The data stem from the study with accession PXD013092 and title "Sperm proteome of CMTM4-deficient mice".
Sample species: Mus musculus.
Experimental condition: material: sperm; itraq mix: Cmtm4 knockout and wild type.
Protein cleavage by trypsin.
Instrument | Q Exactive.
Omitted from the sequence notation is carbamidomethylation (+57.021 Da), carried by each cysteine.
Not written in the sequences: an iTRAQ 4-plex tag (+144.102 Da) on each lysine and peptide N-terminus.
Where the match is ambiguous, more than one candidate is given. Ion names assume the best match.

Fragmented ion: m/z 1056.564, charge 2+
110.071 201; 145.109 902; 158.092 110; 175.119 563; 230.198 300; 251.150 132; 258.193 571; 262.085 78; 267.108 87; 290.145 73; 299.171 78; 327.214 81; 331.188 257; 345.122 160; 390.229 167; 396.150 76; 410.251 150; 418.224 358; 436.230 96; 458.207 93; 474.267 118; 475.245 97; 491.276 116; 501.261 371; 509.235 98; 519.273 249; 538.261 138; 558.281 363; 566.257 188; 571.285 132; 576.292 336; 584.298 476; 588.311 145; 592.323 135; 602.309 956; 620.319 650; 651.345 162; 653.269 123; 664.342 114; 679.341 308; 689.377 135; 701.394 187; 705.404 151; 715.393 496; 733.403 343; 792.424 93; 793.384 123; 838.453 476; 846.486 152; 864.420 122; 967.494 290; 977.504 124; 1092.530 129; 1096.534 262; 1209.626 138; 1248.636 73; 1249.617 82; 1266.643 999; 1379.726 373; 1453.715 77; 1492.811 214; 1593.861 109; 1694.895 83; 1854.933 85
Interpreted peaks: y1 +R (175.119), y2 +D (290.145), y4 +AL (474.267), y5 +N (588.311), y6 +L (701.394), y7 +H (838.453), y8 +E (967.494), y9 +E (1096.534), y10 +L (1209.626), y11 +G (1266.643), y12 +I (1379.726), y13 +L (1492.811), y14 +T (1593.861), y15 +T (1694.895), y16 +C (1854.933), b1 +I (258.193), b2 +C (418.224), b3 +T (519.273), b4 +T (620.319), b5 +L (733.403), b6 +I (846.486), y1-NH3 (158.092), y5-NH3 (571.285), y8-H2O^2 (475.245), y11-H2O (1248.636), y11-NH3 (1249.617), b3-H2O (501.261), b4-H2O (602.309), b5-H2O (715.393), a1 (230.198), a2 (390.229), a3 (491.276), a4 (592.323), a5 (705.404), int(HL) (251.150), int(CT) (262.085), int(EH) (267.108), int(LNA) (299.171), int(EEH) (396.150), int(HLNA) (436.230), int(LEEH) (509.235), H immonium (110.071), whole tag (145.109)
Top hit: ICTTLIGLEEHLNALDR (prob. 0.99)
Mods: only the fixed ones
Monoisotopic mass: 2111.1167 Da
Share of listed intensity explained: 75%
Protein match: Triokinase/FMN cyclase (Tkfc, Q8VC30)
Taxon: Mus musculus